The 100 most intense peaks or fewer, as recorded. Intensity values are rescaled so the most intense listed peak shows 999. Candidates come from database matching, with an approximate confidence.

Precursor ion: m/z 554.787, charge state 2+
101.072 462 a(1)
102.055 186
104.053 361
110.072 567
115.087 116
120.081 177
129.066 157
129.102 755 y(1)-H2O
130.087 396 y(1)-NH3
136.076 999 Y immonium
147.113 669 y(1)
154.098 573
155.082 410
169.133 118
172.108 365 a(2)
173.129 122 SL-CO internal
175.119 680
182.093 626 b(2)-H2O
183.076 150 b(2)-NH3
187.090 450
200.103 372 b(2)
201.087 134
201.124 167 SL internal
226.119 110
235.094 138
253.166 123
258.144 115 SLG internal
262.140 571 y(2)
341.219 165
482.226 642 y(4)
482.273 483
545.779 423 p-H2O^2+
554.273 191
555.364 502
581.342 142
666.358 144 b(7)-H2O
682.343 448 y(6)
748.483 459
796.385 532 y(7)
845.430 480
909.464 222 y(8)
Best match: QAINSLGYDK (99%)
Modified residues: none
Chemical formula: C48H77N13O17
Intensity explained: 55%
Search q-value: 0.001
From protein: Uncharacterized protein (BOX15_Mlig013242g1, A0A267GKU4)
Protein's organism: Macrostomum lignano

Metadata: Sample origin: Macrostomum lignano. Protease for the digest: trypsin. Spectra were acquired by HCD fragmentation; the instrument was Q Exactive.